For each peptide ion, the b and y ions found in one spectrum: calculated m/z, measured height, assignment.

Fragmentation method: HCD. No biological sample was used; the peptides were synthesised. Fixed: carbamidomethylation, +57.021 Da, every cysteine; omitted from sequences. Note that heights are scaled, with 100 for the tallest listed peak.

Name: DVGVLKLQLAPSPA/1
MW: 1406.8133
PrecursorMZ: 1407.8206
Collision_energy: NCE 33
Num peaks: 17
187.108 21 y2
215.103 6 b2
272.124 32 b3
274.140 2 y3
371.193 100 y4
442.230 5 y5
484.277 54 b5
612.372 18 b6
725.456 78 b7
853.514 57 b8
924.551 26 y9
966.598 39 b9
1037.635 85 y10
1134.688 4 b11
1193.725 4 y12
1221.720 9 b12
1292.794 3 y13

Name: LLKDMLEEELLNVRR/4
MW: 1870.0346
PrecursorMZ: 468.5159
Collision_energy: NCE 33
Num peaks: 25
175.119 21 y1
227.175 7 b2
272.669 7 y4²⁺
301.173 2 b5²⁺
329.211 21 y5²⁺
331.220 1 y2
385.753 42 y6²⁺
422.236 1 b7²⁺
430.288 2 y3
450.275 54 y7²⁺
470.297 10 b4
514.796 100 y8²⁺
544.331 4 y4
548.963 17 y13³⁺
579.317 94 y9²⁺
586.657 3 y14³⁺
601.338 23 b5
635.859 17 y10²⁺
657.415 2 y5
701.380 18 y11²⁺
714.422 7 b6
758.893 47 y12²⁺
770.500 1 y6
822.941 4 y13²⁺
843.464 2 b7

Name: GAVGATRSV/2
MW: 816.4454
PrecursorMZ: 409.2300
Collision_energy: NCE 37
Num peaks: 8
129.066 8 b2
205.118 2 y2
228.134 2 b3
361.219 3 y3
462.267 10 y4
533.304 14 y5
590.326 100 y6
689.394 10 y7

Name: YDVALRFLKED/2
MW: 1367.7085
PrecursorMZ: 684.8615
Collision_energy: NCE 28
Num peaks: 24
134.045 2 y1
263.087 14 y2
279.098 45 b2
378.166 22 b3
391.182 36 y3
449.203 8 b4
489.774 2 b8²⁺
496.282 6 y8²⁺
504.266 5 y4
545.816 69 y9²⁺
553.821 12 b9²⁺
562.287 3 b5
603.330 14 y10²⁺
618.343 100 b10²⁺
651.335 6 y5
718.388 9 b6
807.436 10 y6
865.457 7 b7
920.520 11 y7
978.541 37 b8
991.557 19 y8
1090.625 9 y9
1106.636 23 b9
1205.652 4 y10

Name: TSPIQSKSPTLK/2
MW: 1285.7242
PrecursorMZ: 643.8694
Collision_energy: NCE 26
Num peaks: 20
147.113 3 y1
189.087 3 b2
260.197 1 y2
286.140 1 b3
399.224 2 b4
444.761 2 y8²⁺
458.297 3 y4
501.303 2 y9²⁺
527.282 1 b5
545.329 4 y5
549.830 100 y10²⁺
593.346 6 y11²⁺
673.424 2 y6
742.409 2 b7
760.456 9 y7
829.441 2 b8
888.515 11 y8
1001.599 3 y9
1098.652 6 y10
1140.626 2 b11

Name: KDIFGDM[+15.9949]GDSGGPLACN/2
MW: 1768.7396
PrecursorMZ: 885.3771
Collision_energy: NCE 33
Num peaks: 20
133.061 10 y1
244.129 12 b2
293.091 100 y2
357.213 16 b3
364.129 24 y3
504.282 14 b4
561.303 4 b5
574.265 22 y5
598.748 8 b12²⁺
631.287 5 y6
647.274 17 b13²⁺
676.330 13 b6
688.308 3 y7
703.816 5 b14²⁺
823.365 5 b7
995.414 8 b9
1082.446 3 b10
1139.467 5 b11
1196.489 37 b12
1406.626 5 b14

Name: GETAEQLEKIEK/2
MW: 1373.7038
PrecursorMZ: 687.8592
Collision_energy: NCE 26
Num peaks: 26
147.113 25 y1
187.071 20 b2
276.155 26 y2
288.119 21 b3
359.156 12 b4
389.239 16 y3
488.199 12 b5
493.743 3 b9²⁺
508.785 9 y8²⁺
517.334 25 y4
544.303 31 y9²⁺
594.827 100 y10²⁺
614.806 2 b11²⁺
616.257 8 b6
646.377 24 y5
659.348 5 y11²⁺
729.341 12 b7
759.461 31 y6
858.384 15 b8
887.520 34 y7
986.479 9 b9
1016.562 46 y8
1087.599 22 y9
1099.563 24 b10
1188.647 14 y10
1228.606 26 b11

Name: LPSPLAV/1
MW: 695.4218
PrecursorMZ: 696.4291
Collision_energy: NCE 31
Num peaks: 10
189.123 4 y2
211.144 73 b2
298.176 36 b3
302.207 5 y3
395.229 30 b4
399.260 100 y4
486.292 12 y5
508.313 20 b5
579.350 27 b6
583.345 26 y6